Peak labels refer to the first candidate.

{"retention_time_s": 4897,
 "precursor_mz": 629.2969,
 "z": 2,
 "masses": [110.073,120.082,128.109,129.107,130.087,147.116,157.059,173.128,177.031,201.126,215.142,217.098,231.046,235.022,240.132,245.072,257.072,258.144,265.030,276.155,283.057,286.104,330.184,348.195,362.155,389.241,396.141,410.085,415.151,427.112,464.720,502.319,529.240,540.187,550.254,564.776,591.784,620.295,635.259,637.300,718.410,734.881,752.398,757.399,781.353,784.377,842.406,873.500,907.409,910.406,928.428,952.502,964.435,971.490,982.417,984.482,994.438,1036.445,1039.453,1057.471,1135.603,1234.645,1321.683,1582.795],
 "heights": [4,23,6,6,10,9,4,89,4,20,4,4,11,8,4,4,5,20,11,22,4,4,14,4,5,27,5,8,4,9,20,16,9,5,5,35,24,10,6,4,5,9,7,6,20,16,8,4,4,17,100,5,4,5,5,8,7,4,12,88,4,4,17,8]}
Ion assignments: 120.08 = imm F, 130.09 = y(1)-NH3, 173.13 = a(2), 201.13 = b(2), 258.14 = y(2)-H2O, 276.16 = y(2), 330.18 = b(3)-H2O, 348.20 = b(3), 389.24 = y(3), 502.32 = y(4), 529.24 = y(6)++, 620.30 = prec-H2O++, 635.26 = int(C(gsh)II), 910.41 = y(5), 964.44 = b(6)-H2O, 1039.45 = y(6)-H2O, 1057.47 = y(6)
Likeliest peptide: SIFC(gsh)IIEK
Conf.: low
Alternative assignments: SIFC(gsh)ILEK, low
I/L variants: identical fragment masses.
Precursor neutral mass: 1256.579 Da

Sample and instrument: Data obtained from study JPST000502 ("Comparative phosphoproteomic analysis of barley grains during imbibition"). Sample details: organism: Hordeum vulgare; strain: Golden Promise; material: embryo; extract: phosphopeptide enrichment (HAMMOC, titania). Digestion protease: trypsin. Which instrument? TripleTOF 5600.